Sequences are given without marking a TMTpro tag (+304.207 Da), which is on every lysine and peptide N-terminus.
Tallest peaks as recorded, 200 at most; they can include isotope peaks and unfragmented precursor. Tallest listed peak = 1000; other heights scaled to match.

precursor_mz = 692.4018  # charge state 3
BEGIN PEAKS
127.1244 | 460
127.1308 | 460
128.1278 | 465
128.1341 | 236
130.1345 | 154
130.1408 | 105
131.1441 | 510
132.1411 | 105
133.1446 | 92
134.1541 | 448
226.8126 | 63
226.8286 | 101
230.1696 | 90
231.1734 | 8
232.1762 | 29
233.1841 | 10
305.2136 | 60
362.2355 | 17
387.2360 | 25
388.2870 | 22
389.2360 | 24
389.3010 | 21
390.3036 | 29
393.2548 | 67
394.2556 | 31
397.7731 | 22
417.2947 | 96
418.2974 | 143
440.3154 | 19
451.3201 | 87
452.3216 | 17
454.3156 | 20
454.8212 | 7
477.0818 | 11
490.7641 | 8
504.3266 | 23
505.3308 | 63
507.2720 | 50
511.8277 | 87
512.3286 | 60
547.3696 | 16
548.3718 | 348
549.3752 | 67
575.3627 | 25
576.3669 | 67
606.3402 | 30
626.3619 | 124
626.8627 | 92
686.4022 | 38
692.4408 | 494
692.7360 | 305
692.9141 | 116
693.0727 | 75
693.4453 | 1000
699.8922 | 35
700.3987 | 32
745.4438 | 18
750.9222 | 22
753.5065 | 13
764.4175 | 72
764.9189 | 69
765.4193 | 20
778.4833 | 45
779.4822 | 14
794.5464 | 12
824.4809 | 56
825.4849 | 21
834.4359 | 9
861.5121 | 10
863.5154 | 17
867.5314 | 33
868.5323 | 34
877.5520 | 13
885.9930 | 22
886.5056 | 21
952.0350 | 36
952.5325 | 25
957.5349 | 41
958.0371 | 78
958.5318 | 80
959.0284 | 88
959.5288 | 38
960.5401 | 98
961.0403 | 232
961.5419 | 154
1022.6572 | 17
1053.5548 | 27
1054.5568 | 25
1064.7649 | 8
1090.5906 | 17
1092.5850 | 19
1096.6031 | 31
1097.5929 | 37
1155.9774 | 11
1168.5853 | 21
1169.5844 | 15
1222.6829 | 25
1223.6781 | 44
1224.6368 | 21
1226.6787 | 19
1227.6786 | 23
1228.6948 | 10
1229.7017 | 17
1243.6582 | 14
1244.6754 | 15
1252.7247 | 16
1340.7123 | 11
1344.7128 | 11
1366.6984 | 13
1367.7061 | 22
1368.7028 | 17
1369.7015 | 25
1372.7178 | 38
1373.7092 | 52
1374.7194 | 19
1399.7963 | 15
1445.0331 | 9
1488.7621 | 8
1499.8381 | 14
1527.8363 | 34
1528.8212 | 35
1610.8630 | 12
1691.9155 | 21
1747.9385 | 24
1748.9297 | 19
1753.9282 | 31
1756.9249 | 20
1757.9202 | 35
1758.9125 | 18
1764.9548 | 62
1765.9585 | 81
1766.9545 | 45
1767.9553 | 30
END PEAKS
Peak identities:
y1 +K	451.3201
y2 +P	548.3718
y4 +FE	824.4809
y6 +ND	1053.5548
y7 +D	1168.5853
b1 +G	362.2355
b2 +K	794.5464
b2^2	397.7731
b3^2 +I	454.3156
b4 +D	1022.6572
b4^2	511.8277
b6^2 +ND	626.3619
b7^2 +F	699.8922
b8 +E	1527.8363
b8^2	764.4175
a8	1499.8381
precursor-H2O^3	686.4022
cleaved tag	305.2136
tag reporter	127.1244
tag reporter	127.1308
tag reporter	128.1278
tag reporter	128.1341
tag reporter	130.1345
tag reporter	130.1408
tag reporter	131.1441
tag reporter	132.1411
tag reporter	133.1446
tag reporter	134.1541
y1 13C	452.3216
b3^2 13C	454.8212
b4^2 13C	512.3286
y2 13C	549.3752
b6^2 13C	626.8627
b7^2 13C	700.3987
b8^2 13C	764.9189
b8^2 13C2	765.4193
y4 13C	825.4849
y6 13C	1054.5568
y7 13C	1169.5844
Best candidate: GKIDNDFEPK
Estimated confidence: secure
Calculated mass: 2074.1880 Da
Precursor mass error: -2.2 ppm
Share of listed intensity explained: 47%
Bonds covered: 8 of 9
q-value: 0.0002
Residues whose order the peaks leave open: N5-D6

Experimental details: Enzyme used for proteolysis: trypsin. The mass spectrometer used for acquisition was Orbitrap Fusion Lumos.